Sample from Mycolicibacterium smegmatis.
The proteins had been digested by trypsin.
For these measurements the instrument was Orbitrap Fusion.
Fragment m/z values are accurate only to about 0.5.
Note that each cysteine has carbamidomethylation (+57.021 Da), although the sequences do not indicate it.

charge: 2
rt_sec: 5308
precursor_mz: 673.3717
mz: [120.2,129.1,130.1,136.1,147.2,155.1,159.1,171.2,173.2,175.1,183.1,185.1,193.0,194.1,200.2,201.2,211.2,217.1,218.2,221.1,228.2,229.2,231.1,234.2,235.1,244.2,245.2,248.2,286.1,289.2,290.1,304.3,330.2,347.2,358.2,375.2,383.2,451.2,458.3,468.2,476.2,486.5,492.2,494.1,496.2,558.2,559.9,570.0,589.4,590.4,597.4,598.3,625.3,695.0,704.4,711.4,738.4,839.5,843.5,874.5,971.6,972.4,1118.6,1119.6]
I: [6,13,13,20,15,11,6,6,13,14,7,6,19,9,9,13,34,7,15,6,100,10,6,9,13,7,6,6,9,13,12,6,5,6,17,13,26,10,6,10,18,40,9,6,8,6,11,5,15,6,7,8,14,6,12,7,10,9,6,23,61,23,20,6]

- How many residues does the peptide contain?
  Length: 12 residues.

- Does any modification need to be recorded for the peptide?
  No, nothing to report.

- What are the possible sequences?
  VQFPGIDIELSK
Chance of being right: 0.99
Other candidates: n/a

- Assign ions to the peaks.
  228.2 (b_2); 971.6 (y_9); 486.5 (y_9++); 211.2 (b_2-NH3); 972.4 (y_9 13C); 874.5 (y_8); 1118.6 (y_10); 476.2 (y_4); 358.2 (b_3-NH3); 589.4 (y_5); 147.2 (y_1); 625.3 (b_6-NH3); 130.1 (y_1-NH3); 375.2 (b_3); 129.1 (y_1-H2O); 704.4 (y_6); 559.9 (y_10++); 234.2 (y_2); 200.2 (a_2); 217.1 (y_2-NH3); 1119.6 (y_10 13C); 590.4 (y_5 13C); 458.3 (y_4-H2O); 120.2 (imm(F)); 330.2 (y_3-NH3)

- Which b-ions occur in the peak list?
  b2 and b3.

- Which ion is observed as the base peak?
  m/z 228.2 represents b_2, namely the first 2 residues (VQ), charge 1+.

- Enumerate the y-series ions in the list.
  y1, y2, y4, y5, y6, y8, y9 and y10.